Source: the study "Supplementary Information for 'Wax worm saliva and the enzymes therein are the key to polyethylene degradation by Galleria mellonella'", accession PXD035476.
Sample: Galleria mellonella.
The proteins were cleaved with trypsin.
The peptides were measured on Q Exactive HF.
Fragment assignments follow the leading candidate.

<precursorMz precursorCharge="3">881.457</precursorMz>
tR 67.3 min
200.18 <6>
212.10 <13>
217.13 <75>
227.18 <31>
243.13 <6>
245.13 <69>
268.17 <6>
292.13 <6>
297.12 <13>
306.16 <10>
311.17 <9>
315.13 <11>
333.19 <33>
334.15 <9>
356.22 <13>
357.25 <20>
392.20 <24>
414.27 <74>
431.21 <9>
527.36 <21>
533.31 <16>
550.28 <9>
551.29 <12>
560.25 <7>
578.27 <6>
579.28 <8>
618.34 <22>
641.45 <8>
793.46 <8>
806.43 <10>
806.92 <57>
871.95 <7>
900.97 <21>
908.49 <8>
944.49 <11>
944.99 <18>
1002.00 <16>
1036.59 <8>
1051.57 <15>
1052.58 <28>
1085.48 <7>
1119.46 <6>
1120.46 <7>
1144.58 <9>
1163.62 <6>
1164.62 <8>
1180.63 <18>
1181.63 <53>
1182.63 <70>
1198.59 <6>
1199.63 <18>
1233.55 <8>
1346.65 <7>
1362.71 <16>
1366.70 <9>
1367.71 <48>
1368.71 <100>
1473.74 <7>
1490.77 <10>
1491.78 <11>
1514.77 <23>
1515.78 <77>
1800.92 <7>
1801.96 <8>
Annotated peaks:
y9-NH3 1182.63
y9-H2O 1181.63
y2 333.19
b2 227.18
y14++ 900.97
y15++ isotope 944.99
y4 533.31
y16++ 1002.00
y10 1362.71
int EAN-H2O 297.12
b3 356.22
int EAN 315.13
y11 isotope 1491.78
y15++ 944.49
y11 1490.77
int PNV 311.17
y8 1036.59
y7 908.49
y6 793.46
y11-NH3 1473.74
y14 1800.92
Putative IDs:
1) LIEANVDSPNVQYYKDFISIWK | 99%
Molecular formula: C124H184N28O36 | Theoretical neutral mass: 2641.3428 Da | Share of listed intensity explained: 30% | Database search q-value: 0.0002 | Neutral mass: 2641.349 Da